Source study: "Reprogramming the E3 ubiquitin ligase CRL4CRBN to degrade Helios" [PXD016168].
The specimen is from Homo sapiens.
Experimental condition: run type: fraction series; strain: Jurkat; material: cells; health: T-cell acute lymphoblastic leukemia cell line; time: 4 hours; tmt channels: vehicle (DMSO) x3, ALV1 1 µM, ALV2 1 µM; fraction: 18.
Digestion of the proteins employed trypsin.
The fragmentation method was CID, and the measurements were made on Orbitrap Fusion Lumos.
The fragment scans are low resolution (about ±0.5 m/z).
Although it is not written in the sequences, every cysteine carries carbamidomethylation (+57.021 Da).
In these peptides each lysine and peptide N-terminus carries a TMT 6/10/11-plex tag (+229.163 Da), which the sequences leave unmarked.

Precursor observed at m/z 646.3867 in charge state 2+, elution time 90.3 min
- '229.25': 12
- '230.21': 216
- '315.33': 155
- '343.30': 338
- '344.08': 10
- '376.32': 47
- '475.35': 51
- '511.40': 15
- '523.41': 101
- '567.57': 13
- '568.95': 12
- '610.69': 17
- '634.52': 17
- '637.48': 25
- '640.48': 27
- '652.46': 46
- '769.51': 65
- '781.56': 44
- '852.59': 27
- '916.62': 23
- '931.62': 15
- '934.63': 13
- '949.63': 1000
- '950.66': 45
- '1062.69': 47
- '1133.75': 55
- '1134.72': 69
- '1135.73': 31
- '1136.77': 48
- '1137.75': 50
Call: LPAEEFK (prob. 0.99)
Monoisotopic mass: 1290.7589 Da
Precursor error: -0.1 ppm
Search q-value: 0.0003
Protein's organism: Homo sapiens
Annotated peaks:
mz,ion
376.32,y1+ +K
523.41,y2+ +F
652.46,y3+ +E
781.56,y4+ +E
852.59,y5+ +A
949.63,y6+ +P
475.35,y6++
343.30,b1+ +L
511.40,b3+ +PA
640.48,b4+ +E
769.51,b5+ +E
916.62,b6+ +F
931.62,y6-H2O+
315.33,a1+
637.48,parent-H2O++
950.66,y6+ isotope